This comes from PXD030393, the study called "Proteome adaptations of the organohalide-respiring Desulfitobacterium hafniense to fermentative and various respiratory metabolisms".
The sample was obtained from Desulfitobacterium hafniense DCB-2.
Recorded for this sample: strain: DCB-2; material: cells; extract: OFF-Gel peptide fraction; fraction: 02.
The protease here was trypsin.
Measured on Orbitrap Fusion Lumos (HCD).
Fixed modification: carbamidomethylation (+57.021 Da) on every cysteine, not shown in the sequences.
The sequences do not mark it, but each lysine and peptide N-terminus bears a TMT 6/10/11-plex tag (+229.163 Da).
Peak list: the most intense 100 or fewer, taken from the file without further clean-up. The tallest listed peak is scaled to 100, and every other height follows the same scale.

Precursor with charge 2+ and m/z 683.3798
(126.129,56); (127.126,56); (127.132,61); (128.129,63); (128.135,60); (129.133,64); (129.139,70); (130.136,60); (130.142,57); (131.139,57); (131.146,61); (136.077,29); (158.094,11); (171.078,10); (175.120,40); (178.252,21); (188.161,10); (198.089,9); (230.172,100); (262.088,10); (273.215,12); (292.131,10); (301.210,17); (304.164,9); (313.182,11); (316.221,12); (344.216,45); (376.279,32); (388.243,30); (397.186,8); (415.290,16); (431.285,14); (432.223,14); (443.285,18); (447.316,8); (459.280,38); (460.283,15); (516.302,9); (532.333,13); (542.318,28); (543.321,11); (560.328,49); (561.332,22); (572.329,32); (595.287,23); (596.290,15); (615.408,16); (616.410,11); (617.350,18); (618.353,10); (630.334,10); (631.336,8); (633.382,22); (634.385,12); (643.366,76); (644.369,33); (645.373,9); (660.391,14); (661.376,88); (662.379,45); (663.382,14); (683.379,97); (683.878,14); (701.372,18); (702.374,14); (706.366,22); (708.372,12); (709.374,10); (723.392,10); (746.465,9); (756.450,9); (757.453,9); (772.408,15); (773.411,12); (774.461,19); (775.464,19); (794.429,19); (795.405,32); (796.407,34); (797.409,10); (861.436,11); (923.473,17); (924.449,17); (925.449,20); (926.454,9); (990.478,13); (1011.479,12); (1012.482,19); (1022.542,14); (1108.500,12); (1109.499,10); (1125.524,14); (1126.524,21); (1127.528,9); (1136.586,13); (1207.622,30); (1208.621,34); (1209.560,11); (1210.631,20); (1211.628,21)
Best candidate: NVEAW[Dioxidation]EK (prob. 0.90)
Modified residues: dioxidation on W5; Formula: C55[13C]8H98N12[15N]2O19; Calculated mass: 1364.7342 Da; Share of listed intensity explained: 50%; Bond coverage: 6 of 6; Protein: Leucine--tRNA ligase (leuS, B8FUR3); Protein positions: 398-404; Taxon: Desulfitobacterium hafniense; Order not fixed by the main ion series: none
Interpreted peaks: 126.129 [reporter] | 127.126 [reporter] | 127.132 [reporter] | 128.129 [reporter] | 128.135 [reporter] | 129.133 [reporter] | 129.139 [reporter] | 130.136 [reporter] | 130.142 [reporter] | 131.139 [reporter] | 131.146 [reporter] | 230.172 [intact tag] | 316.221 [a(1)] | 344.216 [b(1)] | 376.279 [y(1)] | 415.290 [a(2)] | 443.285 [b(2)] | 572.329 [b(3)] | 643.366 [b(4)] | 644.369 [b(4)+i] | 645.373 [b(4)+2i] | 683.379 [p²⁺] | 683.878 [p²⁺+i] | 706.366 [y(3)-NH3] | 723.392 [y(3)] | 794.429 [y(4)] | 861.436 [b(5)] | 923.473 [y(5)] | 990.478 [b(6)] | 1022.542 [y(6)]